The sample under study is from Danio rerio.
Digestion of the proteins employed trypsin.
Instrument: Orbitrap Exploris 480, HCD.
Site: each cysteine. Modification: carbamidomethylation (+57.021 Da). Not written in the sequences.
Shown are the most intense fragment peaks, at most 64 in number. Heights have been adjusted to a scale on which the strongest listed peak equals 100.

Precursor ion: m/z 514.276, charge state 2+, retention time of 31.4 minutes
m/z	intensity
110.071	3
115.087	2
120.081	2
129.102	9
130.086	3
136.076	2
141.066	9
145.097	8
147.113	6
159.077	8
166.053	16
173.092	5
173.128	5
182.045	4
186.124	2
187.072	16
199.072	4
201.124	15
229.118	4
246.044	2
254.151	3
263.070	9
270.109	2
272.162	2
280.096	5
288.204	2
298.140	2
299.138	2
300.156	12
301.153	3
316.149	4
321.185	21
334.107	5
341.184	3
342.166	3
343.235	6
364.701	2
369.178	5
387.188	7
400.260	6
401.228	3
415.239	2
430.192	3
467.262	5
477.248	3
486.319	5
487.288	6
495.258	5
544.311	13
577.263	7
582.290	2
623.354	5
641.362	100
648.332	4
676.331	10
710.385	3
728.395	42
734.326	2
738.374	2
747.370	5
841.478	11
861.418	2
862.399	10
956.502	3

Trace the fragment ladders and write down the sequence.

A neutral mass of 1026.537 Da follows from the precursor at m/z 514.276 with charge 2+.

Starting from water plus a proton (19.018), the y series reads from the C-terminus:
y1 147.113: +128.095 = K
y3 343.235: +196.122 = possibly P + V
y4 400.260: +57.025 = G
y5 487.288: +87.028 = S
y6 544.311: +57.023 = G
y7 641.362: +97.051 = P
y8 728.395: +87.033 = S
y9 841.478: +113.083 = L/I
y10 956.502: +115.024 = D
Whole peptide (MH+) minus the last y ion: 71.04 = A

Beginning at a proton (1.007), read the b ions from the N-terminus:
b? 187.072: +186.065 = possibly W, or A + D, or E + G
b? 300.156: +113.084 = L/I
b? 387.188: +87.032 = S

Putting the steps together: ADLSPGSG{196.122}K. This is not a full sequence. Each L may be isoleucine.

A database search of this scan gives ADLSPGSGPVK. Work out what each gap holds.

196.122: PV, 196.121 by calculation
Peptide mass: 1026.535 Da (calculated).

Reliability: firm
Fragment matches:
y1	147.11
y3	343.24
y4	400.26
y5	487.29
y6	544.31
y7	641.36
y7++	321.19
y8	728.40
y8++	364.70
y9	841.48
y10	956.50
b2	187.07
b3	300.16
b4	387.19
y1-H2O	129.10
y1-NH3	130.09
y7-H2O	623.35
y8-H2O	710.39
b4-H2O	369.18
a2	159.08
a3	272.16
internal LS-CO	173.13
internal LS	201.12
internal DL	229.12
internal GPV	254.15
internal DLS-H2O	298.14
internal PGSG	299.14
internal DLS	316.15
internal SGPV	341.18
internal PGSGPV	495.26